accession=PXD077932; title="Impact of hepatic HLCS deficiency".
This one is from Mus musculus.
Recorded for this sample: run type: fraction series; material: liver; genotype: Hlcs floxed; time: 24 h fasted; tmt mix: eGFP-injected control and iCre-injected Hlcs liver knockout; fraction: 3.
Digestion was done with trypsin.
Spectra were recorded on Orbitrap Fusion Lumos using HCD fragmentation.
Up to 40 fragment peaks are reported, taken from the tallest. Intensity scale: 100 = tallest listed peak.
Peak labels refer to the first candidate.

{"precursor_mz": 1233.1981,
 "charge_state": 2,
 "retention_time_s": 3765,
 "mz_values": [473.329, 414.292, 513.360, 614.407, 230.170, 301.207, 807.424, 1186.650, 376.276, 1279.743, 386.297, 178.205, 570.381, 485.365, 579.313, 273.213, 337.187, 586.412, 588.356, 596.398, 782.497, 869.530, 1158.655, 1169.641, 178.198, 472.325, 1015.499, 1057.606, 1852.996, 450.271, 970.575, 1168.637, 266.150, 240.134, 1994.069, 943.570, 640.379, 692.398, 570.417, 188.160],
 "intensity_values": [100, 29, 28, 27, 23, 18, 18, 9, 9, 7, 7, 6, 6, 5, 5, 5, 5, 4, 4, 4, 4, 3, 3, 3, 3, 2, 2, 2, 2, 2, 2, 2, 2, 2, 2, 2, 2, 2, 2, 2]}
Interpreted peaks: 230.17 (whole tag), 240.13 (int. PAA), 266.15 (int. PPA), 273.21 (a1), 301.21 (b1), 337.19 (int. PPAA), 376.28 (y1), 386.30 (a2), 414.29 (b2), 450.27 (int. PPAAL), 473.33 (y2), 485.37 (a3), 513.36 (b3), 579.31 (int. PPAALE), 586.41 (a4), 588.36 (y3), 596.40 (b4-H2O), 614.41 (b4), 640.38 (y10++), 782.50 (b6), 869.53 (b7), 943.57 (y6), 970.58 (b8), 1057.61 (b9), 1158.66 (a10), 1168.64 (b10-H2O), 1169.64 (b10-H2O isotope), 1186.65 (b10), 1279.74 (y10)
Proposed peptides:
#1 (tmt)-ALVTPASTSEPPAALELDPK(tmt), 99%
Monoisotopic mass: 2464.3831 Da
Precursor mass error: -0.6 ppm
Species: Mus musculus
Order taken from the database: P5-A6, P11-A14, L15-L17